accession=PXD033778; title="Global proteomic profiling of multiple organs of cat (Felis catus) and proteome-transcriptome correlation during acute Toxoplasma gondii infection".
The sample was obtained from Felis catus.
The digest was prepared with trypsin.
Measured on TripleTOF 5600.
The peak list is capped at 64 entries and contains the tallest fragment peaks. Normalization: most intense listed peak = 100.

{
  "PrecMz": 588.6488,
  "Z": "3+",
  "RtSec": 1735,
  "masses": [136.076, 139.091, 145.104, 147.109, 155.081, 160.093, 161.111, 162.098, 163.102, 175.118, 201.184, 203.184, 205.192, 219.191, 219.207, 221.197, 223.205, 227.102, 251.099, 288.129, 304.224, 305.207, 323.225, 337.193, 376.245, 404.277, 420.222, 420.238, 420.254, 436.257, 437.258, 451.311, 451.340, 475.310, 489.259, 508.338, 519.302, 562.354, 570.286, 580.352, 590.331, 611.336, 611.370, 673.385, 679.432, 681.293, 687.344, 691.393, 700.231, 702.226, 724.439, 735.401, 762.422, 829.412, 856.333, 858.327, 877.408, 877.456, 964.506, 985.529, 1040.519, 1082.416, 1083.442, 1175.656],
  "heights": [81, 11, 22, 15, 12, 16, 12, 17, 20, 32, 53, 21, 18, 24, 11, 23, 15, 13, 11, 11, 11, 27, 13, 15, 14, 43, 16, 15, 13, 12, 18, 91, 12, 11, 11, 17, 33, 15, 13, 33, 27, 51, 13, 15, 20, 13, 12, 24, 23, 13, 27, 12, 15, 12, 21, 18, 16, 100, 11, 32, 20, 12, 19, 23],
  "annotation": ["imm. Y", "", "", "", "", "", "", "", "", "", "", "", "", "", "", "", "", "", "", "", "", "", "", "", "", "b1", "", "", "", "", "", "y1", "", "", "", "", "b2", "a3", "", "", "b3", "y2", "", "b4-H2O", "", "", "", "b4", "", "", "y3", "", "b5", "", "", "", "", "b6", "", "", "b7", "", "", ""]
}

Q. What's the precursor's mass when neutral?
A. Result 1762.925 Da; calc: (m/z − 1.00728) × 3.

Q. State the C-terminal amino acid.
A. K (lysine).

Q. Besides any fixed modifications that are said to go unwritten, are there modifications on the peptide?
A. Yes: an iTRAQ 8-plex tag on the N-terminus, carbamidomethylation on C9 and an iTRAQ 8-plex tag on K10.

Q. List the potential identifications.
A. (itraq8)-VDATADYIC(cam)K(itraq8)
Confidence: 99%
Alternatives: nothing close

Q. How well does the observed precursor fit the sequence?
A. The calculated m/z comes out at 588.6534, for an error of -7.9 ppm.

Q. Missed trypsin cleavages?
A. Missed sites: 0.